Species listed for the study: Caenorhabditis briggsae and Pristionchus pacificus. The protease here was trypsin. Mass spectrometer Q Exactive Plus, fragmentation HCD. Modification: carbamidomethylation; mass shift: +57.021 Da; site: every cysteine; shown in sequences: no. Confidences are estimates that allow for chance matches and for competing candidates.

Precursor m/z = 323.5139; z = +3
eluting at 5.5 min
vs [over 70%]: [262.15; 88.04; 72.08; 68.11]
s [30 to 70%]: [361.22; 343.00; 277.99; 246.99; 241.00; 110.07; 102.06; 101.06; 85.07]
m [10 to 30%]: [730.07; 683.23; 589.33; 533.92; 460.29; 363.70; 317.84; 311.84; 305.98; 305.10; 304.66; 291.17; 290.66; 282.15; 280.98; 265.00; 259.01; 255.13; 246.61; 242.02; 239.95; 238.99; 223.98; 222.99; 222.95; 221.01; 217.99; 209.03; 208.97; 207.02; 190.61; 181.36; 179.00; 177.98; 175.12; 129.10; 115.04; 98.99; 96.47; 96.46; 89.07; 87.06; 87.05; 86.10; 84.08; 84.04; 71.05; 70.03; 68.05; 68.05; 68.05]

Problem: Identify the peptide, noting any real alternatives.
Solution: NKHEVVSR
Est. probability: 0.99
Other contenders: none in contention

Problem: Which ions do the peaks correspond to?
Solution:
immonium V	72.08
immonium E-H2O	84.04
immonium K-NH3	84.08
a1	87.06
immonium E	102.06
immonium H	110.07
y1	175.12
b3++	190.61
b4-NH3++	246.61
b4++	255.13
y2	262.15
b5++	304.66
parent-NH3+++	317.84
y3	361.22
y6++	363.70
y4	460.29
y5	589.33

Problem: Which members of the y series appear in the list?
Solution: y1, y2, y3, y4, y5 and y6.

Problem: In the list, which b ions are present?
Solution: b3, b4 and b5.

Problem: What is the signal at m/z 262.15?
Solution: At m/z 262.15 the ion is y2, which denotes the last 2 residues (SR), charge 1+.